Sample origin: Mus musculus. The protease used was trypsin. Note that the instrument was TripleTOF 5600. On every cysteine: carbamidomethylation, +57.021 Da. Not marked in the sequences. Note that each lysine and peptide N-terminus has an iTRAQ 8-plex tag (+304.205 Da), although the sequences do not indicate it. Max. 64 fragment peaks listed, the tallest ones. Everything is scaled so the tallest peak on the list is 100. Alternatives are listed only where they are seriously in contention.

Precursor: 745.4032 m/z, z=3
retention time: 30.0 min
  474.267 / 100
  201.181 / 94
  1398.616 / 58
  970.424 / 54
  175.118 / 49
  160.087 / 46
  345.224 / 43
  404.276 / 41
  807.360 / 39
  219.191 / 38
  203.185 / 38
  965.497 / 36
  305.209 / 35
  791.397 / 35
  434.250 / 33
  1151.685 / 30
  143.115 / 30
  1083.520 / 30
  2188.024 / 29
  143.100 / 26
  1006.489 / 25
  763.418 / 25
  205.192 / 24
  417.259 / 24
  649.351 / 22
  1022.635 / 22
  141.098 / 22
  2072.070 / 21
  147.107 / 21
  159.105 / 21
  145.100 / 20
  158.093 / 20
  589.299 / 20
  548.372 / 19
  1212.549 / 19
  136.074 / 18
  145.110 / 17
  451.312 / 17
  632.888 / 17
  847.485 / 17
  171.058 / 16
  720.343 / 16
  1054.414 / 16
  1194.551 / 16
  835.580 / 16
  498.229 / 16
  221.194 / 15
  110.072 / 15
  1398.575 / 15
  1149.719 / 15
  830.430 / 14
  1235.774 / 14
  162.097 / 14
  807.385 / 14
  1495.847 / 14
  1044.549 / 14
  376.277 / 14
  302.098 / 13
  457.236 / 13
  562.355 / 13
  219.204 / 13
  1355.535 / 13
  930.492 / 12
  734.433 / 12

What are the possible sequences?
VKGEEIYSMDEGIR, 99%

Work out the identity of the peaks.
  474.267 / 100 y4
  201.181 / 94 ?
  1398.616 / 58 y12
  970.424 / 54 y8
  175.118 / 49 y1
  160.087 / 46 ?
  345.224 / 43 y3
  404.276 / 41 b1
  807.360 / 39 y7
  219.191 / 38 ?
  203.185 / 38 ?
  965.497 / 36 b12-NH3++
  305.209 / 35 cleaved tag
  791.397 / 35 ?
  434.250 / 33 ?
  1151.685 / 30 b5
  143.115 / 30 ?
  1083.520 / 30 y9
  2188.024 / 29 ?
  143.100 / 26 ?
  1006.489 / 25 ?
  763.418 / 25 ?
  205.192 / 24 ?
  417.259 / 24 ?
  649.351 / 22 ?
  1022.635 / 22 b4
  141.098 / 22 ?
  2072.070 / 21 ?
  147.107 / 21 ?
  159.105 / 21 ?
  145.100 / 20 ?
  158.093 / 20 y1-NH3
  589.299 / 20 y5
  548.372 / 19 ?
  1212.549 / 19 y10
  136.074 / 18 immonium Y
  145.110 / 17 ?
  451.312 / 17 ?
  632.888 / 17 b6++
  847.485 / 17 ?
  171.058 / 16 ?
  720.343 / 16 y6
  1054.414 / 16 ?
  1194.551 / 16 y10-H2O
  835.580 / 16 ?
  498.229 / 16 ?
  221.194 / 15 ?
  110.072 / 15 ?
  1398.575 / 15 ?
  1149.719 / 15 ?
  830.430 / 14 ?
  1235.774 / 14 ?
  162.097 / 14 ?
  807.385 / 14 ?
  1495.847 / 14 ?
  1044.549 / 14 ?
  376.277 / 14 ?
  302.098 / 13 internal-DEG
  457.236 / 13 y4-NH3
  562.355 / 13 ?
  219.204 / 13 ?
  1355.535 / 13 ?
  930.492 / 12 ?
  734.433 / 12 ?

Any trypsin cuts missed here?
1 altogether: after K2.